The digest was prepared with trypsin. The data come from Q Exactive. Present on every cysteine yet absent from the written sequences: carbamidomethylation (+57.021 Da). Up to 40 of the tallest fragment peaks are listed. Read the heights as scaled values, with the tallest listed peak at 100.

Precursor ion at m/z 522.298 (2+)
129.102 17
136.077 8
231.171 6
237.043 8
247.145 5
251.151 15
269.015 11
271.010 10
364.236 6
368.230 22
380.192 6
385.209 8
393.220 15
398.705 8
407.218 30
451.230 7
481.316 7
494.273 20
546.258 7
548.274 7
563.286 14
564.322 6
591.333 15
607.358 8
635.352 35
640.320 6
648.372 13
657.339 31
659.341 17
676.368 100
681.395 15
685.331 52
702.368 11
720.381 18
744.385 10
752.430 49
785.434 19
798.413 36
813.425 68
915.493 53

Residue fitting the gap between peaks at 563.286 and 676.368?
The gap amounts to 113.082; the matching residue is leucine or isoleucine (L/I) at residue mass 113.084.

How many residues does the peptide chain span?
9 amino acid residues.

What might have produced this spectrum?
- KYAAELHLV (near certain, 99%)

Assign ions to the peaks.
231.17 y2
368.23 y3
481.32 y4
681.40 y6
752.43 y7
915.49 y8
563.29 b5
676.37 b6
813.43 b7
407.22 b7²⁺
546.26 b5-NH3
659.34 b6-NH3
398.71 b7-NH3²⁺
648.37 a6
785.43 a7
251.15 LH internal
364.24 LHL internal
380.19 ELH internal
385.21 AAEL internal
451.23 AELH internal
136.08 immonium Y

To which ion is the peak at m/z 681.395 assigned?
Peak at m/z 681.395, assigned y6: the last 6 residues (AELHLV), charge 1+.

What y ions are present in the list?
y2, y3, y4, y6, y7 and y8.

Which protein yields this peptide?
Carbonic anhydrase 3 (CA3, P07451), residues 113 to 121 (not unique: other genes encoding it, 2).

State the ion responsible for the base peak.
What appears at m/z 676.368 is b6, namely the first 6 residues (KYAAEL), charge 1+.